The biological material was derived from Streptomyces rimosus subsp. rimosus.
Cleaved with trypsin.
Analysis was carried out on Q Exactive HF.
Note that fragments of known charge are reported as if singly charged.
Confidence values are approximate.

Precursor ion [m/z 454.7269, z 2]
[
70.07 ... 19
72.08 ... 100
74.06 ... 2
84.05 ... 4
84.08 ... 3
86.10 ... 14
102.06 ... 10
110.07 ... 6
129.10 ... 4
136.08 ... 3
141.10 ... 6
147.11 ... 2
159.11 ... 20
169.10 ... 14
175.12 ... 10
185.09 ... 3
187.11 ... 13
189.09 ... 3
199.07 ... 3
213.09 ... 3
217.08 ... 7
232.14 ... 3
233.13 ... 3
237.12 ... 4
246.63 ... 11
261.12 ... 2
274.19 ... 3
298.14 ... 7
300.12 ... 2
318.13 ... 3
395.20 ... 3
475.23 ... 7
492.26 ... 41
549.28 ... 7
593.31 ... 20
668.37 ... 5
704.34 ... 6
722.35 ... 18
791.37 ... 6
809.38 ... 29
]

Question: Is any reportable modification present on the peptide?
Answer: Negative.

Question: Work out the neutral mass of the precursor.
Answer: Mass (neutral) 907.439 Da, computed as (m/z − 1.00728) × 2.

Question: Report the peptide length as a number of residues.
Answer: 8 residues in total.

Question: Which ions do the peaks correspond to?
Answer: y1 +R (175.12) | y2 +G (232.14) | y3 +Y (395.20) | y4 +P (492.26) | y4²⁺ (246.63) | y5 +T (593.31) | y6 +E (722.35) | y7 +S (809.38) | b2 +VS (187.11) | y4-NH3 (475.23) | y6-H2O (704.34) | y7-H2O (791.37) | b2-H2O (169.10) | b3-H2O (298.14) | a2 (159.11) | SE-CO internal (189.09) | SE-H2O internal (199.07) | SE internal (217.08) | PY-CO internal (233.13) | PY internal (261.12) | SET-H2O internal (300.12) | SET internal (318.13) | imm(P) (70.07) | imm(V) (72.08) | imm(T) (74.06) | imm(E-H2O) (84.05) | imm(E) (102.06) | imm(Y) (136.08)

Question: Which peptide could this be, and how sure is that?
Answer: VSETPYGR
ID confidence: very strong, 99%